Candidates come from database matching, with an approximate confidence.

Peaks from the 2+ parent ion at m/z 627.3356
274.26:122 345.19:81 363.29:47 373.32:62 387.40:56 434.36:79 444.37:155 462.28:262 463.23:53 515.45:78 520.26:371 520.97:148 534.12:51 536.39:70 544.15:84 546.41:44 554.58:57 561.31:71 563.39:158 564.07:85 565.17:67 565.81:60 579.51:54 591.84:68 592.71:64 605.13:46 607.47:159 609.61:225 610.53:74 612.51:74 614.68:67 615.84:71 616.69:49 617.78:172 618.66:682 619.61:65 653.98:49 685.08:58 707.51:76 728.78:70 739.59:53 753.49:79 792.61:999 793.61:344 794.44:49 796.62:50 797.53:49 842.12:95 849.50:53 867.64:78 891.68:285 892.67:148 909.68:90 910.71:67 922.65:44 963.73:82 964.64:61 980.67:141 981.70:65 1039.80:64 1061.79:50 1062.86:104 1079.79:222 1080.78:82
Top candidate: GASFVYNQLVR
Confidence: very strong
Modified residues: none; Molecular formula: C57H88N16O16; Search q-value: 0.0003; Observed mass: 1252.657 Da; Order not fixed by the main ion series: G1-A2, Y6-N7
Assignments:
- y2, 274.26
- y3, 387.40
- y4, 515.45
- y6, 792.61
- y7, 891.68
- y8^2, 520.26
- y9^2, 563.39
- b4, 363.29
- b5, 462.28
- b7, 739.59
- b8, 867.64
- b9, 980.67
- b10, 1079.79
- y5-NH3, 612.51
- b4-H2O, 345.19
- b5-H2O, 444.37
- b6-H2O, 607.47
- b8-H2O, 849.50
- b9-NH3, 963.73
- b10-H2O, 1061.79
- p-H2O^2, 618.66
- b5 M+1, 463.23
- y6 M+1, 793.61
- y7 M+1, 892.67
- b9-NH3 M+1, 964.64
- b9 M+1, 981.70
- b10 M+1, 1080.78

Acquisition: Organism of origin: Selaginella moellendorffii. Sample details: run type: fraction series; material: green tissue; extract: native protein extract, size exclusion chromatography; fraction: SEC fraction 06. The proteins had been digested by trypsin. The data come from Orbitrap Fusion Lumos. Fragment tolerance: 0.5 m/z.